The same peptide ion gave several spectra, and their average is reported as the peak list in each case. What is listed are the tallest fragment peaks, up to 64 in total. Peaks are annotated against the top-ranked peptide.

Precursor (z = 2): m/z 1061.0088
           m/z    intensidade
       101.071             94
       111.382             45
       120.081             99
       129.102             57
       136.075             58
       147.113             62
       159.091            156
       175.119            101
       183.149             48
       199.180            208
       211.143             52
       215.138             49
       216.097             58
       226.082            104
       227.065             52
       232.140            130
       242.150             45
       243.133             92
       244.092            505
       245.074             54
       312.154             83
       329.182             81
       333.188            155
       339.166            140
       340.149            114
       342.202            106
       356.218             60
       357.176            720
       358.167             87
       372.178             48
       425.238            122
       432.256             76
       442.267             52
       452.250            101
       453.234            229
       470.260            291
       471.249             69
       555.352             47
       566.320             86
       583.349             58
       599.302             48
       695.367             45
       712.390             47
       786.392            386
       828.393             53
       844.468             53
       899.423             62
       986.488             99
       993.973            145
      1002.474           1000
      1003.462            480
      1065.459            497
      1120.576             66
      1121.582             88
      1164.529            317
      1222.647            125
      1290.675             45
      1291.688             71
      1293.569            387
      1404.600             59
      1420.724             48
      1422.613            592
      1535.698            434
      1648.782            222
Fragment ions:
175.119: y1+ +R
232.140: y2+ +G
333.188: y3+ +T
432.256: y4+ +V
244.092: b2+ +QD
357.176: b3+ +I
470.260: b4+ +L
583.349: b5+ +L
712.390: b6+ +E
226.082: b2-H2O+
227.065: b2-NH3+
339.166: b3-H2O+
340.149: b3-NH3+
452.250: b4-H2O+
453.234: b4-NH3+
566.320: b5-NH3+
695.367: b6-NH3+
101.071: a1+
216.097: a2+
329.182: a3+
442.267: a4+
555.352: a5+
215.138: internal LE-CO
243.133: internal LE
342.202: internal DIL
356.218: internal LLE
372.178: internal LEE
471.249: internal LEEV
159.091: Imm-W
Likeliest peptide: QDILLEEVC(+57.02)AWATC(+57.02)VTGR
P(correct): 0.99
Could also be: none found
Modified residues: carbamidomethylation on C9 and carbamidomethylation on C14 | Elemental formula: C90H145N25O30S2 | Theoretical neutral mass: 2120.0031 Da | Intensity explained: 38% | Backbone bonds with an ion: 9 of 17 | Taxon: Escherichia coli | Stretches of unproven order: Q1-D2, E7-C14

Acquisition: Material from Escherichia coli was analysed. Fragmentation method: HCD.